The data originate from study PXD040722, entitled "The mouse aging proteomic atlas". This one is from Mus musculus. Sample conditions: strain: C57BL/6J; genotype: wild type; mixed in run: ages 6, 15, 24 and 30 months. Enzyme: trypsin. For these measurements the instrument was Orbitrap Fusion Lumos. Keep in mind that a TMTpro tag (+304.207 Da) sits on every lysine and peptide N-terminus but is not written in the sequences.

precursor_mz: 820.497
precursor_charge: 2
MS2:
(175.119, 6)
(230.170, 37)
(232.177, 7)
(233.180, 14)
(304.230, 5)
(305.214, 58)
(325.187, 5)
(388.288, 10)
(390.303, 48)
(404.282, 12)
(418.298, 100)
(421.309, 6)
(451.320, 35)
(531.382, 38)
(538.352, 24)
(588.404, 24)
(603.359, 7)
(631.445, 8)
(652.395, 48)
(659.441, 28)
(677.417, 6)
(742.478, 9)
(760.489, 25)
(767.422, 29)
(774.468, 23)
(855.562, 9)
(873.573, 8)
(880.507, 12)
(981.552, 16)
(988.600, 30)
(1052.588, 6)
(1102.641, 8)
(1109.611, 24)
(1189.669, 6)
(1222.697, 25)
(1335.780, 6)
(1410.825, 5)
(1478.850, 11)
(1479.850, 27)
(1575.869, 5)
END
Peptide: ILGATIDNSK - confident, 99%
Formula: C60[13C]14H128N14[15N]4O22 | Share of listed intensity explained: 76% | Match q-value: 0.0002 | Source protein: Keratin, type I cytoskeletal 19 (Krt19, P19001) | Taxon: Mus musculus
Annotation:
ion	m/z
intact tag	305.214
a1	390.303
b1	418.298
y1	451.320
b2	531.382
y2	538.352
b3	588.404
a4	631.445
y3	652.395
b4	659.441
b5-H2O	742.478
b5	760.489
y4	767.422
b6-H2O	855.562
b6	873.573
y5	880.507
y6	981.552
b7	988.600
y7	1052.588
b8	1102.641
y8	1109.611
b9	1189.669
y9	1222.697